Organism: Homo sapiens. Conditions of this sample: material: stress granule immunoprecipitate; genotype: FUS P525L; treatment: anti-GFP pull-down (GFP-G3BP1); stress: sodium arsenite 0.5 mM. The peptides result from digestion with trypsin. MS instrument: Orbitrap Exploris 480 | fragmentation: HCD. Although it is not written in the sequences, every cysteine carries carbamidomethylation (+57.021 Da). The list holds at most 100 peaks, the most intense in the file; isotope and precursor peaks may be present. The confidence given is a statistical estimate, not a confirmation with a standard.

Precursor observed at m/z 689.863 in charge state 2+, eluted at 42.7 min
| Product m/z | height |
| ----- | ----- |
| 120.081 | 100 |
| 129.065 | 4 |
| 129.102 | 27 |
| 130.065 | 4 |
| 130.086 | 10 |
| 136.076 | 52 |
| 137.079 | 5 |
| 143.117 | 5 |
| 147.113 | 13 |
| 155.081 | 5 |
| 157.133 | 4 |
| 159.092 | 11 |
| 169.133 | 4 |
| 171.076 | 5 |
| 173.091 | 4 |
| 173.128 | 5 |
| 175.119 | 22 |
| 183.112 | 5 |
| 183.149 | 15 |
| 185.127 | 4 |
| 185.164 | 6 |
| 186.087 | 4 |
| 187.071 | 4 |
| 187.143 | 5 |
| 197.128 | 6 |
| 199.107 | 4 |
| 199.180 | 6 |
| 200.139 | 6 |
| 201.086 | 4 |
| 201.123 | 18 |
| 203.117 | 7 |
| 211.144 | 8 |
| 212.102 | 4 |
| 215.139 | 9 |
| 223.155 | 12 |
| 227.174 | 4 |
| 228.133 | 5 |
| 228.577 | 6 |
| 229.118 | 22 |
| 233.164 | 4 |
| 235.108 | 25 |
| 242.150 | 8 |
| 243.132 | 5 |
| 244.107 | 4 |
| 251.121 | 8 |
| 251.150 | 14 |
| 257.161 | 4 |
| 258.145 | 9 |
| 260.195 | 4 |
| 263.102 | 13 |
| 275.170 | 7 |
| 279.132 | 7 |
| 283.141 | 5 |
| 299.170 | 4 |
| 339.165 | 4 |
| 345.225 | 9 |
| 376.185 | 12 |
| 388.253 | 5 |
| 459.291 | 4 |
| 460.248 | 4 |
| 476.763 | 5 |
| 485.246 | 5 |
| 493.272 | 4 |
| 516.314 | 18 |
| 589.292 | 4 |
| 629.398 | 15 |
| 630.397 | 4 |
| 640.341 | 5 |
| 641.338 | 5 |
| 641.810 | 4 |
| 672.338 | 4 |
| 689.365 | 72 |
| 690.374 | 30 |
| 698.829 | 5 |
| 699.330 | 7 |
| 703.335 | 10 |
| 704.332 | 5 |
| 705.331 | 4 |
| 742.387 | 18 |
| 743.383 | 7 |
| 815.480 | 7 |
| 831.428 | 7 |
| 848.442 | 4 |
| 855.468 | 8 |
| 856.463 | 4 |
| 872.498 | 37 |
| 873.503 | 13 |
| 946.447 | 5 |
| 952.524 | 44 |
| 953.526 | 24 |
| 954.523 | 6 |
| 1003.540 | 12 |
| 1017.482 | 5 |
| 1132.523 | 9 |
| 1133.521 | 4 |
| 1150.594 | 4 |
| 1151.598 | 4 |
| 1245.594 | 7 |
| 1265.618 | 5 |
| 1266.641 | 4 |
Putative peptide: LDFMGWLGAIQK (secure)
Modified residues: none
Molecular formula: C65H99N15O16S
Matched intensity: 36%
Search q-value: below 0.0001
Species: Homo sapiens
Neutral mass: 1377.711 Da
Assignments: F immonium 120.08, y1-H2O+ 129.10, y1-NH3+ 130.09, y1+ 147.11, W immonium 159.09, a2+ 201.12, b2+ 229.12, int(LGA) 242.15, y2-H2O+ 257.16, y2-NH3+ 258.15, y2+ 275.17, b3+ 376.19, y3+ 388.25, y4+ 459.29, y5+ 516.31, y6+ 629.40, y6+ iso1 630.40, y7+ 815.48, y8-NH3+ 855.47, y8+ 872.50, y8+ iso1 873.50, y9+ 1003.54, y10+ 1150.59, y10+ iso1 1151.60, y11+ 1265.62